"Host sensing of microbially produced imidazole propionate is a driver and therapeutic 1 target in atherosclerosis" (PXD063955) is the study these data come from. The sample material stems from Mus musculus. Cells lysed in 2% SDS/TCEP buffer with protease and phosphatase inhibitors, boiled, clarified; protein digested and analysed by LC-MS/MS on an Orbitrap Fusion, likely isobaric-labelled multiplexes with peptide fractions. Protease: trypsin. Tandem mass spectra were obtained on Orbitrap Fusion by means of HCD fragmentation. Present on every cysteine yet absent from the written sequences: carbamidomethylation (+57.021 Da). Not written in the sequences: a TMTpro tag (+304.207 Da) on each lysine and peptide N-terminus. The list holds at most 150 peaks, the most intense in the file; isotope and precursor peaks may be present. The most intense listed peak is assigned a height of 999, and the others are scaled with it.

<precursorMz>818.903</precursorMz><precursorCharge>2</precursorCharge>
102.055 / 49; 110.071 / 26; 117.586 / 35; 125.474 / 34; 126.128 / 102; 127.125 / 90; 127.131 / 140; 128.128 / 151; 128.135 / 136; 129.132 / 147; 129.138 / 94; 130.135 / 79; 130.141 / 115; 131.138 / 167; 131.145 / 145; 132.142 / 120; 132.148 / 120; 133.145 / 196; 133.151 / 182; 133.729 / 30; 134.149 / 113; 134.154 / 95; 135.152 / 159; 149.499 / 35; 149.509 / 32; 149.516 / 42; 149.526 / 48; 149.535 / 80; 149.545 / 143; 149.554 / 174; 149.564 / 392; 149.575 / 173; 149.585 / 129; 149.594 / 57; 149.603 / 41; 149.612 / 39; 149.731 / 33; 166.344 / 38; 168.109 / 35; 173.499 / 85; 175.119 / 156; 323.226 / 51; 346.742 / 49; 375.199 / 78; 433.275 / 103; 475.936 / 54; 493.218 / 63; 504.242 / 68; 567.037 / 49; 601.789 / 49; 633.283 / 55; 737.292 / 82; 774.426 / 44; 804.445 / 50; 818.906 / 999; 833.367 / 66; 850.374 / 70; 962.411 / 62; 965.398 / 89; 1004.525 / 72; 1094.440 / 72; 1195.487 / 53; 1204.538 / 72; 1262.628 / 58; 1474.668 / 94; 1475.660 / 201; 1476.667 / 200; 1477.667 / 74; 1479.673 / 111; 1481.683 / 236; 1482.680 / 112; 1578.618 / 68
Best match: QLEEAEEEAQ(+0.98)R [0.98]
PTMs: deamidation on Q10; Formula: C61[13C]7H110N16[15N]2O28; Calculated mass: 1635.7912 Da; Matched intensity: 54%; Backbone bonds with an ion: 7 of 10; Protein's organism: Mus musculus; Neutral mass: 1635.791 Da
Explained peaks:
102.055  Imm-E
126.128  reporter
127.125  reporter
127.131  reporter
128.128  reporter
128.135  reporter
129.132  reporter
129.138  reporter
130.135  reporter
130.141  reporter
131.138  reporter
131.145  reporter
132.142  reporter
132.148  reporter
133.145  reporter
133.151  reporter
134.149  reporter
134.154  reporter
135.152  reporter
175.119  y1
375.199  y3
433.275  b1
504.242  y4
633.283  y5
804.445  b4
818.906  p^2
833.367  y7
962.411  y8
1004.525  b6
1204.538  y10